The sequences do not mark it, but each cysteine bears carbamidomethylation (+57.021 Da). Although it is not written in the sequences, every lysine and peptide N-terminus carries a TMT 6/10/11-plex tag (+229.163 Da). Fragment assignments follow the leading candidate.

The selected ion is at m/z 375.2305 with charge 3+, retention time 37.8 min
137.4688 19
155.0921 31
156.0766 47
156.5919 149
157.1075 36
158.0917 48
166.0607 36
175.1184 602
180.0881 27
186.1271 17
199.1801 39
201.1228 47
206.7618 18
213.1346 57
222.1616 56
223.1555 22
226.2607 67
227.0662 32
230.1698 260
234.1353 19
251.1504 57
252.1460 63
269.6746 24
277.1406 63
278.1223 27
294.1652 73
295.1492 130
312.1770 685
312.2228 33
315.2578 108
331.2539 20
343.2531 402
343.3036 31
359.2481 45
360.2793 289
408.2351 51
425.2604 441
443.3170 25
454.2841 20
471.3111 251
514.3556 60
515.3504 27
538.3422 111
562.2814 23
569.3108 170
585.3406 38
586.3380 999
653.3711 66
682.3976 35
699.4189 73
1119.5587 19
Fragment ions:
175.1184 y1
312.1770 y2
156.5919 y2++
425.2604 y3
213.1346 y3++
538.3422 y4
269.6746 y4++
653.3711 y5
343.2531 b1
471.3111 b2
586.3380 b3
699.4189 b4
157.1075 y1-H2O
158.0917 y1-NH3
294.1652 y2-H2O
295.1492 y2-NH3
408.2351 y3-NH3
454.2841 b2-NH3
569.3108 b3-NH3
682.3976 b4-NH3
315.2578 a1
443.3170 a2
223.1555 int. IH-CO
251.1504 int. IH
230.1698 whole tag
Match: LQDLIHR, probability 85%; LQDLLHR, probability 10%
Leucine and isoleucine cannot be told apart here.
PTMs: only the fixed ones; Explained intensity: 80%; Cleavages seen: 6 of 6

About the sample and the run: Species of origin: Homo sapiens. Recorded for this sample: strain: SaOS-2; material: osteosarcoma cells; tmt mix: MST4 overexpression and empty vector control, three replicates each. Protein digestion was performed with trypsin. MS instrument: Orbitrap Fusion | fragmentation: HCD.